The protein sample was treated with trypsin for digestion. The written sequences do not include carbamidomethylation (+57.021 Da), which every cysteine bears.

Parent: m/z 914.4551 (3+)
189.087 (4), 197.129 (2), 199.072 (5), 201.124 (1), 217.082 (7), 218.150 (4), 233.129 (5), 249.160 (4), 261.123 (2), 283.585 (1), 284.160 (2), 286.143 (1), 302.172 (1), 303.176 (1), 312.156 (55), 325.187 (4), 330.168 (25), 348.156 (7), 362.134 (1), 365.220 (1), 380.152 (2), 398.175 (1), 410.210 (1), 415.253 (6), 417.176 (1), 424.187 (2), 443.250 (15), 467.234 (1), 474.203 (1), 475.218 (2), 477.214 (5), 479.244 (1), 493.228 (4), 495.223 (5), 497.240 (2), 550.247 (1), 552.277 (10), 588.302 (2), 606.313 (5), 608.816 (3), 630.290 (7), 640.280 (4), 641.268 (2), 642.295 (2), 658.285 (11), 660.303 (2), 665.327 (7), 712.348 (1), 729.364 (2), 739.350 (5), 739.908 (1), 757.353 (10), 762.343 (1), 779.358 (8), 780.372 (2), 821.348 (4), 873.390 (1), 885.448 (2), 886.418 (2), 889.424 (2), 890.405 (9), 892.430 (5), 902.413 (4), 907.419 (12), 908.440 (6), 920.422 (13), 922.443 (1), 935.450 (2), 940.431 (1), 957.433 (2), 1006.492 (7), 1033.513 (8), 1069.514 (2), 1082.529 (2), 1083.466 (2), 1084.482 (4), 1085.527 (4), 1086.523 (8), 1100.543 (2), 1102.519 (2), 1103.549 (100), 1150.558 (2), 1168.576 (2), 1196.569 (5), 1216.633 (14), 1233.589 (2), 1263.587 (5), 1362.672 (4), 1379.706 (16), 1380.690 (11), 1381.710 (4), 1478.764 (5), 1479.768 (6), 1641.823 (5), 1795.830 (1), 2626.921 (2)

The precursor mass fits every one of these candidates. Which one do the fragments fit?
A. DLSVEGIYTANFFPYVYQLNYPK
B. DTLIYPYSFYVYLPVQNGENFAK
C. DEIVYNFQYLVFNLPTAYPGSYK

B, peptide DTLIYPYSFYVYLPVQNGENFAK. Series b and y, matched ions: 0 for A, 20 for B and 1 for C.

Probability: 99%
Annotated peaks: 1103.549: y10; 312.156: b3-H2O; 330.168: b3; 1379.706: y12; 443.250: b4; 1216.633: y11; 907.419: y8; 658.285: int. PYSFY; 757.353: int. PYSFYV; 552.277: y10^2; 890.405: y8-NH3; 779.358: y7; 1086.523: y10-NH3; 1006.492: y9; 665.327: y6; 217.082: b2; 348.156: int. PYS; 415.253: a4; 1479.768: y13+i; 908.440: prec-H2O^3; 199.072: b2-H2O; 1478.764: y13; 606.313: b5; 233.129: int. YP-CO; 1641.823: y14; 1263.587: b10; 495.223: int. PYSF; 1362.672: b11; 189.087: a2; 218.150: y2; 1085.527: y10-H2O; 325.187: int. PVQ; 608.816: y11^2; 261.123: int. YP; 935.450: b8-H2O; 889.424: y8-H2O; 497.240: int. SFYV; 1100.543: b9; 197.129: int. PV; 588.302: b5-H2O; 1082.529: b9-H2O; 424.187: int. YPY; 201.124: y2-NH3; 410.210: int. FYV; 398.175: int. YSF; 762.343: y7-NH3; 302.172: a3; 365.220: y3